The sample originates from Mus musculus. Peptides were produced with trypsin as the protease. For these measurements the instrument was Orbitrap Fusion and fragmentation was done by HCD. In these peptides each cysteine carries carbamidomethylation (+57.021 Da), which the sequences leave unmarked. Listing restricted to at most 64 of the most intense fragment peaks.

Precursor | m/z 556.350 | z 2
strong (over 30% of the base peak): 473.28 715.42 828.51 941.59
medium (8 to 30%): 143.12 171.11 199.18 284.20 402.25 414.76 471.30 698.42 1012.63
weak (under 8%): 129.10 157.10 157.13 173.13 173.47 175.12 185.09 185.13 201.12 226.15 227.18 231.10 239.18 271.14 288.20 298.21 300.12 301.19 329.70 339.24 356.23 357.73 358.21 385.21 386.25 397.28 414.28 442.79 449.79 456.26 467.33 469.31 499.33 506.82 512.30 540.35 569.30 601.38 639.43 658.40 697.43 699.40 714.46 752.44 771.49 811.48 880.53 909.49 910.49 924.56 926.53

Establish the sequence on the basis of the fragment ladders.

The 2+ precursor at m/z 556.350 corresponds to a neutral mass of 1110.685 Da.

Reading from the C-terminal end, the y series starts at water plus a proton (19.018):
y1 175.12: +156.10 = R
y2 288.20: +113.08 = L/I
y3 402.25: +114.05 = N
y4 473.28: +71.03 = A
y 715.42: +242.14 = a gap that fits E + L/I, or K + N (order open)
y 828.51: +113.09 = L/I
y 941.59: +113.08 = L/I
y 1012.63: +71.04 = A
Interval from the last y ion to the full peptide (MH+): 99.06 = V

Start at 1.007 (a proton) and follow the b series from the N-terminus:
b2 171.11: +170.10 = a gap that fits A + V, or G + L/I (order open)
b3 284.20: +113.09 = L/I
b4 397.28: +113.08 = L/I

Reading, N- to C-terminus: VALL[242.14 Da]ANLR (unresolved stretches are given as masses). Each L may be isoleucine.

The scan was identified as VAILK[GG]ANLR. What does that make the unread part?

K[GG] accounts for the 242.14 gap (calc. 242.138).
Total: 1110.687 Da calculated, 1110.685 Da from the precursor.

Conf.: 99%
Marked peaks: y(1) = 175.12 | y(2) = 288.20 | y(3) = 402.25 | y(4) = 473.28 | y(5) = 715.42 | y(5)++ = 358.21 | y(6) = 828.51 | y(6)++ = 414.76 | y(7) = 941.59 | y(7)++ = 471.30 | y(8) = 1012.63 | y(8)++ = 506.82 | b(2) = 171.11 | b(3) = 284.20 | b(4) = 397.28 | y(4)-NH3 = 456.26 | y(6)-NH3 = 811.48 | y(7)-NH3 = 924.56 | a(2) = 143.12 | internal AI-CO = 157.13 | internal AI = 185.13 | internal IL-CO = 199.18 | internal IL = 227.18 | internal AIL = 298.21 | internal LK[GG] = 356.23 | internal ILK[GG] = 469.31 | internal AILK[GG] = 540.35